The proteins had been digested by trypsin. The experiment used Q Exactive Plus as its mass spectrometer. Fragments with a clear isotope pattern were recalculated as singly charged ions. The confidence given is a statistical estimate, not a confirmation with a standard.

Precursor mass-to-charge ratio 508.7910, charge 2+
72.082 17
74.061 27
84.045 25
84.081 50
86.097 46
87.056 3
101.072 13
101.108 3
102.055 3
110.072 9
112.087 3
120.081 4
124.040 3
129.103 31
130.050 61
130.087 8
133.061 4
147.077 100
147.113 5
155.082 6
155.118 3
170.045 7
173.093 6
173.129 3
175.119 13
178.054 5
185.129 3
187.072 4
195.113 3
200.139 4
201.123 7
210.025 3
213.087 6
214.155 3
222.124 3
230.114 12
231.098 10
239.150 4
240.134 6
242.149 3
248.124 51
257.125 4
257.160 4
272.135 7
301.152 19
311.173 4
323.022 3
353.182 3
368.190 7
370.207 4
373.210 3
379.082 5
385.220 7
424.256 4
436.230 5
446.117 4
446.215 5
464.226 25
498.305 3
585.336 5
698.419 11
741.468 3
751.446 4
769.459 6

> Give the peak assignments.
m/z 147.077: y1
m/z 130.050: y1-NH3
m/z 248.124: y2
m/z 84.081: immonium K-NH3
m/z 86.097: immonium L/I
m/z 74.061: immonium T
m/z 84.045: immonium Q-NH3
m/z 301.152: y3-H2O
m/z 101.072: immonium Q
m/z 230.114: y2-H2O
m/z 698.419: b6
m/z 231.098: y2-NH3
m/z 201.123: int. IS
m/z 385.220: b3
m/z 368.190: b3-NH3
m/z 173.093: int. AT
m/z 769.459: b7
m/z 155.082: int. AT-H2O
m/z 240.134: b2-NH3
m/z 585.336: b5
m/z 257.160: b2
m/z 239.150: b2-H2O
m/z 370.207: int. QQI
m/z 257.125: int. QQ
m/z 751.446: b7-H2O
m/z 242.149: int. QI
m/z 185.129: int. LA
m/z 101.108: a1
m/z 173.129: int. IS-CO
m/z 498.305: b4
m/z 373.210: int. SLAT
m/z 214.155: int. QI-CO

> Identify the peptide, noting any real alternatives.
1) KQQISLATQ	99%

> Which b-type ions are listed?
b2, b3, b4, b5, b6 and b7.

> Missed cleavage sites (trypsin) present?
1, located after K1.

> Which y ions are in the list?
y1 and y2.